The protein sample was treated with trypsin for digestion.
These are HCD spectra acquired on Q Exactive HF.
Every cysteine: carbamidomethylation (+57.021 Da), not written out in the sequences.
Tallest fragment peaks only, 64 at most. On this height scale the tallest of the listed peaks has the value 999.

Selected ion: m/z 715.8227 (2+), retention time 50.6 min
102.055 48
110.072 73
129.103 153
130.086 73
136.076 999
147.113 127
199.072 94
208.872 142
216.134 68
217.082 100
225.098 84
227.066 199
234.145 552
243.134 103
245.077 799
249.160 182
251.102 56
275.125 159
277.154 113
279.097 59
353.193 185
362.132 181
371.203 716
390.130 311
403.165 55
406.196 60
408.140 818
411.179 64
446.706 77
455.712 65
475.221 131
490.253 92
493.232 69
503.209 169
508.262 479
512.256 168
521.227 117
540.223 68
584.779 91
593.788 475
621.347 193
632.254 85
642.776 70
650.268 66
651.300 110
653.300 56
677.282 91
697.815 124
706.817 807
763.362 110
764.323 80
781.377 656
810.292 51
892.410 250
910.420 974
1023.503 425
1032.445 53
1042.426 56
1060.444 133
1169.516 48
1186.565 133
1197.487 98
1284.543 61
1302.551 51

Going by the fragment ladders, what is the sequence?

Since the precursor at m/z 715.8227 has charge 2+, its neutral mass is 1429.631 Da.

y series, C-terminal residue first, counted from water plus a proton (19.018):
y1 147.113: +128.095 = K
y2 234.145: +87.032 = S
y3 371.203: +137.058 = H
y4 508.262: +137.059 = H
y5 621.347: +113.085 = L/I
y6 781.377: +160.030 = C(+57.02)
y7 910.420: +129.043 = E
y8 1023.503: +113.083 = L/I
y9 1186.565: +163.062 = Y
From: last y ion; to: whole peptide (MH+); difference: 244.07 = a gap consistent with D + E, or M(+15.99) + P

b ladder (N-terminus first), start = proton (1.007):
b2 245.077: +244.070 = a gap consistent with D + E, or M(+15.99) + P
b3 408.140: +163.063 = Y
b4 521.227: +113.087 = L/I
b5 650.268: +129.041 = E
b6 810.292: +160.024 = C(+57.02)
b8 1060.444: +250.152 = a gap consistent with H + L/I
b9 1197.487: +137.043 = H
Whole peptide (MH+, less water) minus the last b ion: 215.14 = a gap consistent with K + S

Result: <gap 244.070>YLECLHHSK, incomplete where a mass is shown. I and L are not distinguished.

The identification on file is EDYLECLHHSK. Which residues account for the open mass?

ED accounts for the 244.070 gap (calc. 244.070).
Peptide mass: 1429.630 Da (calculated).

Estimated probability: 99%
Peak identities: {"102.055": "a1", "110.072": "immonium H", "129.103": "y1-H2O", "130.086": "y1-NH3", "136.076": "immonium Y", "147.113": "y1", "216.134": "y2-H2O", "217.082": "a2", "225.098": "HS internal", "227.066": "b2-H2O", "234.145": "y2", "243.134": "LE internal", "245.077": "b2", "249.160": "YL-CO internal", "251.102": "DY-CO internal", "275.125": "HH internal", "277.154": "YL internal", "279.097": "DY internal", "353.193": "y3-H2O", "371.203": "y3", "390.130": "b3-H2O", "403.165": "LEC internal", "406.196": "YLE internal", "408.140": "b3", "411.179": "CLH internal", "446.706": "y7-H2O++", "455.712": "y7++", "490.253": "y4-H2O", "493.232": "a4", "503.209": "b4-H2O", "508.262": "y4", "512.256": "y8++", "521.227": "b4", "540.223": "ECLH internal", "584.779": "y9-H2O++", "593.788": "y9++", "621.347": "y5", "632.254": "b5-H2O", "642.776": "b10++", "650.268": "b5", "651.300": "y10++", "706.817": "prec-H2O++", "763.362": "y6-H2O", "781.377": "y6", "810.292": "b6", "892.410": "y7-H2O", "910.420": "y7", "1023.503": "y8", "1032.445": "a8", "1042.426": "b8-H2O", "1060.444": "b8", "1186.565": "y9", "1197.487": "b9", "1284.543": "b10"}